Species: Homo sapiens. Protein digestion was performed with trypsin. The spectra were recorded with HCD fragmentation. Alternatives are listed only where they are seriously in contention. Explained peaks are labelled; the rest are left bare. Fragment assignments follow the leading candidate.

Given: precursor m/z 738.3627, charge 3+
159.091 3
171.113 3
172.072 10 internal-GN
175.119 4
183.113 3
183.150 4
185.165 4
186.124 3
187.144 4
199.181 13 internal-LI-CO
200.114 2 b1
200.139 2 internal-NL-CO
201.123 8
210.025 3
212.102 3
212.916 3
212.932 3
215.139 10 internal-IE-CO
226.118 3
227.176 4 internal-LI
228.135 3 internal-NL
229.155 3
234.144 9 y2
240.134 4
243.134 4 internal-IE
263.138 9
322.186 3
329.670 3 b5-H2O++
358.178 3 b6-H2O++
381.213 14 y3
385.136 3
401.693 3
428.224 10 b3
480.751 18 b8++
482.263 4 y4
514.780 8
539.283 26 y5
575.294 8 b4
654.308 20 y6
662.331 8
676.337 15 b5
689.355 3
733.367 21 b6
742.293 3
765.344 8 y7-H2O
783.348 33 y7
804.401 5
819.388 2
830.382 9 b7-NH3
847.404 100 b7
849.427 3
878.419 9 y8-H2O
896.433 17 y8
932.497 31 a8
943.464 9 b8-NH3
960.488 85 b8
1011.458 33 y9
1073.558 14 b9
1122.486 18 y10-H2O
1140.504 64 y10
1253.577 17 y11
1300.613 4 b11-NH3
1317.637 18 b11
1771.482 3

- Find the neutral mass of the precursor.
  M = (m/z − 1.00728) × 3 = 2212.066 Da.

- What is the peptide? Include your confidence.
  1. [Carbamyl]-RLDFTGNLIEDIEDGTFSK 99%

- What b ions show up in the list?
  b1, b3, b4, b5, b6, b7, b8, b9 and b11.

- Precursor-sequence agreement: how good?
  That is an error of +0.7 ppm, since the calculated m/z is 738.3622.